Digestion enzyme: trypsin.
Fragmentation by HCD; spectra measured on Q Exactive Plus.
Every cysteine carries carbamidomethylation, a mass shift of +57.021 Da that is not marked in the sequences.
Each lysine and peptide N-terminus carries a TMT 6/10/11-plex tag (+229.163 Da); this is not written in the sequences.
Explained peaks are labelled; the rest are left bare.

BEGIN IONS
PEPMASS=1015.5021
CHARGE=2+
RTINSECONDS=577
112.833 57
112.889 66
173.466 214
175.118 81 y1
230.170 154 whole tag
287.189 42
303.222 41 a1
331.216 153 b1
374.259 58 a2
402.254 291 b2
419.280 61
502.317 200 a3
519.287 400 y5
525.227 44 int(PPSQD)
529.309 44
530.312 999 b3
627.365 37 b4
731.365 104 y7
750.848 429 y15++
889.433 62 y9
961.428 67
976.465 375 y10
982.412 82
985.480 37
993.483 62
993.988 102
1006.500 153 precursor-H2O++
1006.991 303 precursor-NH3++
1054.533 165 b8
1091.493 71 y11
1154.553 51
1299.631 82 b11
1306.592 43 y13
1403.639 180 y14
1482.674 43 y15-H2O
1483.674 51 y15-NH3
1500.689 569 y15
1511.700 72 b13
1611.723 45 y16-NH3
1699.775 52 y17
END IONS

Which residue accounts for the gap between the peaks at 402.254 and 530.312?
The two peaks differ by 128.058; this matches glutamine (Q), residue mass 128.059.

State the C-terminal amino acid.
That is arginine (R).

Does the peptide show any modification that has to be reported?
No.

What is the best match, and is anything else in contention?
TAQPPSQDSGTPDSAVSR, probability 99%

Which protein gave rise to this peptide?
non-specific serine/threonine protein kinase (CTHT_0000300, G0RXT3, Chaetomium thermophilum), residues 691 to 708.

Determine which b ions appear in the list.
b1, b2, b3, b4, b8, b11 and b13.

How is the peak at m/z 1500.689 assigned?
m/z 1500.689, ion y15, the last 15 residues (PPSQDSGTPDSAVSR), charge 1+.

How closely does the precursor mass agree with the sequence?
The computed m/z is 1015.5030; the error is therefore -0.9 ppm.